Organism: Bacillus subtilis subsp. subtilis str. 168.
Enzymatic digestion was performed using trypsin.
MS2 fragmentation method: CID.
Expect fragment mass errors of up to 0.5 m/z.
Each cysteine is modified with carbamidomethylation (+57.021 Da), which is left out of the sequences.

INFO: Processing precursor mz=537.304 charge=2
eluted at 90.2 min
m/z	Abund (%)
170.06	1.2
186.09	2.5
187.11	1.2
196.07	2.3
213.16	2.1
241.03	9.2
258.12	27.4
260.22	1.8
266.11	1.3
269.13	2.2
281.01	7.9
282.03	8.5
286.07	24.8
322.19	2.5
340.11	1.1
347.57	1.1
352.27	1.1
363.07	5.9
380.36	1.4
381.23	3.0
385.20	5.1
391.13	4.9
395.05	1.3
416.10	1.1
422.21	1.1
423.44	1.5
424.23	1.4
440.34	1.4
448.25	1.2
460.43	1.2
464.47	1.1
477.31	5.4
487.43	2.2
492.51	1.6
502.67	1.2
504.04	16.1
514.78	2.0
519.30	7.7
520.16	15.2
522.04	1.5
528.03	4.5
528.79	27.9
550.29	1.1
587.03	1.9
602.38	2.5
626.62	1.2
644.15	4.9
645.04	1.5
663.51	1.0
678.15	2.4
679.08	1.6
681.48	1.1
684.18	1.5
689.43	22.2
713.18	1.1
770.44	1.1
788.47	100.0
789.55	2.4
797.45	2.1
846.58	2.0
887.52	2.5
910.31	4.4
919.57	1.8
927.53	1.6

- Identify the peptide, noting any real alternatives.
  WVVSDNLLK (prob. 99%)

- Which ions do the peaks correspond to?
  258.12 -> a2; 269.13 -> b2-NH3; 286.07 -> b2; 385.20 -> b3; 487.43 -> y4; 602.38 -> y5; 689.43 -> y6; 788.47 -> y7; 789.55 -> y7 13C; 797.45 -> b7-NH3; 887.52 -> y8

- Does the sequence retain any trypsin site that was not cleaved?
  None present.

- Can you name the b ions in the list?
  b2 and b3.

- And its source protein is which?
  Aspartate-semialdehyde dehydrogenase (asd, Q04797), residues 319 to 327.